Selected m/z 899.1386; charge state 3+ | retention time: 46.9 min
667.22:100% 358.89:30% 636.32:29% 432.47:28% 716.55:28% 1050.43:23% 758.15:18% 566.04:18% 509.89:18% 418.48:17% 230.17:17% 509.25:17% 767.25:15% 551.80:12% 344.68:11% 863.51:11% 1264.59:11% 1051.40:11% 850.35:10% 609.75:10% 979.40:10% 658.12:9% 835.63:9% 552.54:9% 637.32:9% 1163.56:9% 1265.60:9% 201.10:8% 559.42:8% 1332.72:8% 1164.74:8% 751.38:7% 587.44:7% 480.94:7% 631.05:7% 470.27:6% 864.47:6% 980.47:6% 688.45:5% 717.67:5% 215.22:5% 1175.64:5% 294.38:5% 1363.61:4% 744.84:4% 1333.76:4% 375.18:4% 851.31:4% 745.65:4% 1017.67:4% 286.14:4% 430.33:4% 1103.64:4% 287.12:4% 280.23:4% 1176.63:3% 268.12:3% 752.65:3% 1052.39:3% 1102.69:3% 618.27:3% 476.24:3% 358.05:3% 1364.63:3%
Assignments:
  286.14 y2-H2O
  294.38 b1^2
  358.89 b2^2
  375.18 y3
  432.47 b3^2
  476.24 y4
  480.94 b4^2
  509.25 b5^2
  559.42 a1
  566.04 b6^2
  587.44 b1
  609.75 b7^2
  618.27 y5-H2O
  636.32 y5
  637.32 y5 isotope
  667.22 b8^2
  688.45 a2
  716.55 b2 or b9^2
  751.38 y6
  758.15 b10-H2O^2
  767.25 b10^2
  835.63 a3
  850.35 y7
  851.31 y7 isotope
  863.51 b3
  864.47 b3 isotope
  979.40 y8
  980.47 y8 isotope
  1017.67 b5
  1050.43 y9
  1051.40 y9 isotope
  1102.69 a6
  1163.56 y10
  1164.74 y10 isotope
  1264.59 y11
  1265.60 y11 isotope
  1332.72 b8
  1333.76 b8 isotope
  1363.61 y12
  1364.63 y12 isotope
First choice: [TMT6plex]-K[TMT6plex]EFPGLSDVTIAEVDC[Carbamidomethyl]TAER
Estimated probability: 0.99
Other possibilities: nothing close
PTMs: a TMT 6/10/11-plex tag on the N-terminus, a TMT 6/10/11-plex tag on K1 and carbamidomethylation on C16
Chemical formula: C111[13C]8H193N27[15N]2O39S
Bond coverage: 17 of 19
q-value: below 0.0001
From protein: Thioredoxin domain-containing protein 5 (Txndc5, Q91W90)
Species: Mus musculus
Precursor neutral mass: 2694.394 Da

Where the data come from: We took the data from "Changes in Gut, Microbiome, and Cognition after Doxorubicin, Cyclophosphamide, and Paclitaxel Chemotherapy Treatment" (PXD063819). Sample: Mus musculus. Mice were treated with chemotherapy (doxorubicin, cyclophosphamide and paclitaxel) to relate intestinal inflammation, gut microbiome changes and cognitive changes. Proteins were quantified in one TMT multiplex combining treated and control samples, split into basic-pH super-fractions. Cleavage enzyme: trypsin. Instrument = Orbitrap Eclipse. Fragments were measured at unit resolution, so match them within 0.5 m/z.